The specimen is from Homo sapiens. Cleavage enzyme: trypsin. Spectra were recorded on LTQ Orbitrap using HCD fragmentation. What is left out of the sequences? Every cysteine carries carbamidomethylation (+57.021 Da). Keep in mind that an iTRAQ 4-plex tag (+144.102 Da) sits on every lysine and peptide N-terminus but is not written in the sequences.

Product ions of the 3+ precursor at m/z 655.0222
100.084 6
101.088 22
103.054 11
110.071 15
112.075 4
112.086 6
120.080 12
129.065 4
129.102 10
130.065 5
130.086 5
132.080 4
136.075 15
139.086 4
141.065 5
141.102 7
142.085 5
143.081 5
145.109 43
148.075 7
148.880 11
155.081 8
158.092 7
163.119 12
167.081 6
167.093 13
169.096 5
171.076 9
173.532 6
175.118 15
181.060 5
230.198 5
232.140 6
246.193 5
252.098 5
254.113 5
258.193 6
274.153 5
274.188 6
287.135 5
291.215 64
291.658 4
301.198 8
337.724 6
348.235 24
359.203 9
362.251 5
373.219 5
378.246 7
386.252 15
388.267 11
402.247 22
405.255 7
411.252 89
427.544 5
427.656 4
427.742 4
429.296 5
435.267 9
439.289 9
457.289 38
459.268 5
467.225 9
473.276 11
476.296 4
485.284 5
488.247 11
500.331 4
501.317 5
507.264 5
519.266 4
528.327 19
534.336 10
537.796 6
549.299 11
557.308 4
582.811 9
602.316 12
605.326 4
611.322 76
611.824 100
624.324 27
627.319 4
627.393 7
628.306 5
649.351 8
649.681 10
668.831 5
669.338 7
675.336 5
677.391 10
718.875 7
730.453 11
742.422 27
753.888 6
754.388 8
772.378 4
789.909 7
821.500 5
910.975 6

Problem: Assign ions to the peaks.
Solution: 549.299 [y3 +KEE] | 821.500 [y4 +K] | 411.252 [y4(2+)] | 582.811 [y7(2+) +PMD] | 611.322 [y8(2+) +G] | 668.831 [y9(2+) +D] | 753.888 [y11(2+) +AV] | 258.193 [b1 +L] | 386.252 [b2 +Q] | 457.289 [b3 +A] | 528.327 [b4 +A] | 627.393 [b5 +V] | 742.422 [b6 +D] | 402.247 [y4-H2O(2+)] | 602.316 [y8-H2O(2+)] | 230.198 [a1] | 429.296 [a3] | 500.331 [a4] | 649.351 [prec-NH3(3+)] | 145.109 [tag ion] | 611.824 [y8(2+)+i] | 649.681 [prec-NH3(3+)+i] | 669.338 [y9(2+)+i] | 754.388 [y11(2+)+i]

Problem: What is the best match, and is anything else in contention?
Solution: LQAAVDGPMDKKEE (99%)

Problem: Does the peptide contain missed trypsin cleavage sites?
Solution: 2, C-terminal to K11 and K12.